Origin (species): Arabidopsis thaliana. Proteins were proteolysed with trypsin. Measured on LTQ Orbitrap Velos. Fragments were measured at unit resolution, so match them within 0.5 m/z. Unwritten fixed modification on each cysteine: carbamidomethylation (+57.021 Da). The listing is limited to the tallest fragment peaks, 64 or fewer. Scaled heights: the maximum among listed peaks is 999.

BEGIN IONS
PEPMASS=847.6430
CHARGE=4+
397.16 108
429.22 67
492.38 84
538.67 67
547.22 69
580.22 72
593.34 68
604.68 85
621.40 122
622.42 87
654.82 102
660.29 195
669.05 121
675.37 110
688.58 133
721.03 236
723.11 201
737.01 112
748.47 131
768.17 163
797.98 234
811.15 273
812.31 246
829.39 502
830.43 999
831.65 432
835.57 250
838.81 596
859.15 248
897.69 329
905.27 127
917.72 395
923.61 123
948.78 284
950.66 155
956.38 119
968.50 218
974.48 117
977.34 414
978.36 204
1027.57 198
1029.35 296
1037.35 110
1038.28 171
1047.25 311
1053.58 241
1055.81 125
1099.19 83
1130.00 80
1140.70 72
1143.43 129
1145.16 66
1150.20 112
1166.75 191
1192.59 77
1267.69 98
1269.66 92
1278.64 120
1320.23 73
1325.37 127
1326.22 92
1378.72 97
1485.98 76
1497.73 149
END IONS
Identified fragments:
492.38 → y4+
621.40 → y5+
835.57 → y7+
950.66 → y8+
1166.75 → y10+
1267.69 → y11+
1497.73 → y13+
797.98 → y14++
905.27 → y16++
948.78 → y17++
977.34 → y18++
593.34 → b6+
1037.35 → b10+
897.69 → b17++
429.22 → b5-NH3+
Assignment: ADDSGFQSN[+0.9840]NLWVGSLTPETTESDLTELFGR
How sure: 50%
Other contenders: ADDSGFQSNN[+0.9840]LWVGSLTPETTESDLTELFGR [35%]; ADDSGFQ[+0.9840]SNNLWVGSLTPETTESDLTELFGR [10%]
Precursor neutral mass: 3386.543 Da